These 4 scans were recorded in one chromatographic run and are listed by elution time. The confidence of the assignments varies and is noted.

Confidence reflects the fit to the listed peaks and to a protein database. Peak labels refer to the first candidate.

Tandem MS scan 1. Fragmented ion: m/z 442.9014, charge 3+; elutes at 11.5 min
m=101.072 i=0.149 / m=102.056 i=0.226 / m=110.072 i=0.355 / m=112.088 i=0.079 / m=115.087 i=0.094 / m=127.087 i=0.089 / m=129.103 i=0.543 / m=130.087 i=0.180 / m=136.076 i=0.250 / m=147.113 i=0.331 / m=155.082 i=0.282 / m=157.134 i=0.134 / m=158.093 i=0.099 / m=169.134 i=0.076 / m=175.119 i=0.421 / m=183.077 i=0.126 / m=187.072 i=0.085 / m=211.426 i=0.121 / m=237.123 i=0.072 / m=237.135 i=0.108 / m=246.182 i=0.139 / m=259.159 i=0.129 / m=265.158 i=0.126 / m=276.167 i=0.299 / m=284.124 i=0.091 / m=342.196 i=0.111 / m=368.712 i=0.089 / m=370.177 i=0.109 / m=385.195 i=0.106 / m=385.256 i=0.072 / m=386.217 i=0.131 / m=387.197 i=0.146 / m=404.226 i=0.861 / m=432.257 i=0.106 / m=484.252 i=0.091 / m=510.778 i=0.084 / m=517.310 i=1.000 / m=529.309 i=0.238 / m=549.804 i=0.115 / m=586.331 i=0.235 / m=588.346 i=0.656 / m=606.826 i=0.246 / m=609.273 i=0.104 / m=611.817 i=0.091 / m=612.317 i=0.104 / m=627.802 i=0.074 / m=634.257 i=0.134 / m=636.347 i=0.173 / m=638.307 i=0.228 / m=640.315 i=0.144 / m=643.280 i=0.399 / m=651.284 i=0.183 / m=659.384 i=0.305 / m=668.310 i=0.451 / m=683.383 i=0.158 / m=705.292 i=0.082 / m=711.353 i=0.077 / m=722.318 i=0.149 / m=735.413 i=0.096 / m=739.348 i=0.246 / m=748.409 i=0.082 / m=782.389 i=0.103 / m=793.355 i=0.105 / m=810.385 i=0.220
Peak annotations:
* 517.31 = y4
* 588.35 = y5
* 129.10 = y1-H2O
* 110.07 = H immonium
* 147.11 = y1
* 659.38 = y6
* 739.35 = b7
* 810.39 = b8
* 651.28 = b6-NH3
* 130.09 = y1-NH3
* 246.18 = y2
* 259.16 = y4 2+
* 370.18 = b7 2+
* 112.09 = R-NH3 immonium
* 385.26 = y3-NH3
Potential peptides:
1) THMLNAAADRVK - very likely
Modified residues: none
Molecular formula: C55H95N19O17S
Monoisotopic mass: 1325.6874 Da
Error: -3.8 ppm
Explained intensity: 36%

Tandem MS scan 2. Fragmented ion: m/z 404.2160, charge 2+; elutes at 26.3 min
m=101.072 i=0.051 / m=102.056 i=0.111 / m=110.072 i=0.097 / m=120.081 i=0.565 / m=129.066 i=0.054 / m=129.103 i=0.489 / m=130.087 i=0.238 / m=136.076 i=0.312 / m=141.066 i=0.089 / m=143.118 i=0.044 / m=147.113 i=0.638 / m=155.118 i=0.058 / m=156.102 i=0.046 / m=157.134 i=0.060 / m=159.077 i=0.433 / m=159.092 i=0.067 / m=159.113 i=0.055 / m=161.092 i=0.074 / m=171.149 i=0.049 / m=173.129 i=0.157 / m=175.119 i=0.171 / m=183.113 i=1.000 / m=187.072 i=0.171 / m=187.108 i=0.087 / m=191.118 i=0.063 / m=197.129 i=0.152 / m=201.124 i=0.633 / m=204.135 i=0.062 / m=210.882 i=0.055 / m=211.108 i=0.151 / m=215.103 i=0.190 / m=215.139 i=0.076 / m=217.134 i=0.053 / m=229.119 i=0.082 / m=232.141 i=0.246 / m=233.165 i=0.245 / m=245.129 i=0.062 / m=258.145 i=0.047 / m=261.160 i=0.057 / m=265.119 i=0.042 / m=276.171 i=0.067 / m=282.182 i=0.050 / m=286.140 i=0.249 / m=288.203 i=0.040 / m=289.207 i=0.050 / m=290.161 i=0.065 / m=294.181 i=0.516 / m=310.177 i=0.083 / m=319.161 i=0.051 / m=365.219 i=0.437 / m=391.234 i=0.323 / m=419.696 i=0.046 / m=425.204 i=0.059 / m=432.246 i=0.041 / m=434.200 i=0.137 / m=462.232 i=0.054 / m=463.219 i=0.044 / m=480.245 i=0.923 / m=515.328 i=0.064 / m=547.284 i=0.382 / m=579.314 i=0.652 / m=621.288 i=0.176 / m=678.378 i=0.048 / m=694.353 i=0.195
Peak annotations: none
Potential peptides: unknown

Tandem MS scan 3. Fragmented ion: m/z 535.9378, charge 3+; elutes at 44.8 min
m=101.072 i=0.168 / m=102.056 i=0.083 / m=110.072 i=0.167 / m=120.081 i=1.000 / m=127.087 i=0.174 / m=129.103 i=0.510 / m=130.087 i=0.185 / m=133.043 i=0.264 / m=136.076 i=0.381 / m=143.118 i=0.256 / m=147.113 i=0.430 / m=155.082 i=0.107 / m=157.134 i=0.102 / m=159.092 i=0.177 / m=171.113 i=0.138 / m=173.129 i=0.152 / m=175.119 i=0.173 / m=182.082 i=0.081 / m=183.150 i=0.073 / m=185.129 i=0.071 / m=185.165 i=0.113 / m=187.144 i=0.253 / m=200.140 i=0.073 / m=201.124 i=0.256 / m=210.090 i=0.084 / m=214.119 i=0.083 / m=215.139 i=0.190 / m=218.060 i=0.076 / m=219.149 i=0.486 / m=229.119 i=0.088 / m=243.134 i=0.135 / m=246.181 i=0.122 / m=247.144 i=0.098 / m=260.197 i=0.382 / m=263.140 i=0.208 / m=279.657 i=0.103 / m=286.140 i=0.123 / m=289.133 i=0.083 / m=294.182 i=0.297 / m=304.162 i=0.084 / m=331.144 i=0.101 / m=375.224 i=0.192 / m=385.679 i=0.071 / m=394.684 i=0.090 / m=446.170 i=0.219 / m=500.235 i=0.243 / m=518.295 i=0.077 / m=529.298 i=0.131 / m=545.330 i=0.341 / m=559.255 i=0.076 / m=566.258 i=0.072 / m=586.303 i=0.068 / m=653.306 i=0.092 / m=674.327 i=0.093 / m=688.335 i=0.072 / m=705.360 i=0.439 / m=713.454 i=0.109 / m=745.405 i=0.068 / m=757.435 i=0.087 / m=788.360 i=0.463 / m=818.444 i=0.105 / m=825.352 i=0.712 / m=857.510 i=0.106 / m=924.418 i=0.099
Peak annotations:
* 129.10 = y1-H2O
* 788.36 = b7
* 705.36 = y6
* 147.11 = y1
* 260.20 = y2
* 545.33 = y5
* 133.04 = C(cam) immonium
* 187.14 = y3 2+
* 446.17 = int(IC(+57.02)DG)
* 215.14 = a2
* 130.09 = y1-NH3
* 243.13 = b2
* 286.14 = int(DGI)
* 818.44 = y7
* 102.06 = E immonium
* 688.34 = y6-NH3
* 586.30 = b5
Potential peptides:
1) IETELSDIC(+57.02)DGILK - near certain
Modified residues: carbamidomethylation on C9
Molecular formula: C68H116N16O26S
Monoisotopic mass: 1604.7967 Da
Error: -3.2 ppm
Explained intensity: 35%

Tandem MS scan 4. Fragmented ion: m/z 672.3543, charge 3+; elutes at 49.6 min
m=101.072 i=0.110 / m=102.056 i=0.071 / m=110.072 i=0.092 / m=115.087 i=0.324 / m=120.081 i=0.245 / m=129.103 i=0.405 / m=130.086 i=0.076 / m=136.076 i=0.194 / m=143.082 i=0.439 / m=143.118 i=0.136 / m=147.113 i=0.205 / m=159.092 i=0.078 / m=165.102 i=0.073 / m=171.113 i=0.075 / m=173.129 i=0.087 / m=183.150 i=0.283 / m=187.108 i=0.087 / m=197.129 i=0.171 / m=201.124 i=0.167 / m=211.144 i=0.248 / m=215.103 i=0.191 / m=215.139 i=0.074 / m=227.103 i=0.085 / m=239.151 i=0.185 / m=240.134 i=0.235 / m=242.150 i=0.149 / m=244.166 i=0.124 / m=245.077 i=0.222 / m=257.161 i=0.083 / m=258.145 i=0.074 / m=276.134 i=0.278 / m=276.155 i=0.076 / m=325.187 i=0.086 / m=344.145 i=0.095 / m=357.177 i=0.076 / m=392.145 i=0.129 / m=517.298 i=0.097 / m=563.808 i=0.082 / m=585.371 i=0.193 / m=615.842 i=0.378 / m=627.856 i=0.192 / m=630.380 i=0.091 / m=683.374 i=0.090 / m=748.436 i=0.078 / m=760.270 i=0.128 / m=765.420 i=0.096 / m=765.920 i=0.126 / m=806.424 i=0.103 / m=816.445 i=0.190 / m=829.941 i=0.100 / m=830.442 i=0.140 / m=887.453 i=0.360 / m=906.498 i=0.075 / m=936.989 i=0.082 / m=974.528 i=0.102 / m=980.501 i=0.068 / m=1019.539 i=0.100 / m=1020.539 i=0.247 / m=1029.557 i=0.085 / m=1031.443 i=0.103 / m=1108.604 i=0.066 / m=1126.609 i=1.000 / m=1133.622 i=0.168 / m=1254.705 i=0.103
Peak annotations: none
Potential peptides: no peptide assigned

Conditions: Tissues lysed in SDT buffer with sonication and heating, FASP with urea, iodoacetamide alkylation, trypsin digestion, desalting; nanoLC C18 (25 cm) 90 min gradient, Q Exactive HF positive mode, data-dependent top-15; spectral counting. For digestion, trypsin was used. What were the spectra measured on? Q Exactive HF.